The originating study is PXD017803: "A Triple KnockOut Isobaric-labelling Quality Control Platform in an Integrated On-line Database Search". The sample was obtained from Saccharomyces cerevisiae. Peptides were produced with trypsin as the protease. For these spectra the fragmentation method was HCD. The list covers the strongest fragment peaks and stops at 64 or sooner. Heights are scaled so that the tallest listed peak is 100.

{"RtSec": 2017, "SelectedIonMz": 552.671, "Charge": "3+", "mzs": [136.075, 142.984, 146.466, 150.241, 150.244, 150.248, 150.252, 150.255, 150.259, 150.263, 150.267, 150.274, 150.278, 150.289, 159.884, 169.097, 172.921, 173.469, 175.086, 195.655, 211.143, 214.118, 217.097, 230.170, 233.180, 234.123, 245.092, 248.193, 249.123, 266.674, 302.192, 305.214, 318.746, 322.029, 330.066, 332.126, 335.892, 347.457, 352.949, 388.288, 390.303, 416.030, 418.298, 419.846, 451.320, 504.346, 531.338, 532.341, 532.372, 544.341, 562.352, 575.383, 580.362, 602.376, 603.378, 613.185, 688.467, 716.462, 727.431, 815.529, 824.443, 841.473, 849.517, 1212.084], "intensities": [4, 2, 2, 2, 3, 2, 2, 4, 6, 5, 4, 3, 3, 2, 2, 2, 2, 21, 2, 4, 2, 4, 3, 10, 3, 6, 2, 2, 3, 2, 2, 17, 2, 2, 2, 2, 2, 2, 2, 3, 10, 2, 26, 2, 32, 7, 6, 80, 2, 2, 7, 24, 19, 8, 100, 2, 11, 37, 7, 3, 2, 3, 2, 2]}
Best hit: [+304.2054]-INALVNFEK[+304.2054]
How sure: 0.99
PTMs: an iTRAQ 8-plex tag on the N-terminus and an iTRAQ 8-plex tag on K9
Formula: C62[13C]14H126N18[15N]2O20
Calculated mass: 1654.9868 Da
Share of listed intensity explained: 72%
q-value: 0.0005
Source protein: Bud site selection protein RAX2 (RAX2, Q12465)
Protein positions: 899-907
Ions assigned: b3 (603.378) | b2 (532.341) | b4 (716.462) | y1 (451.320) | b1 (418.298) | a3 (575.383) | y2 (580.362) | cleaved tag (305.214) | a4 (688.467) | a1 (390.303) | y2-H2O (562.352) | a2 (504.346) | y3 (727.431) | int(VN) (214.118) | y4 (841.473) | b5 (815.529) | y4-NH3 (824.443)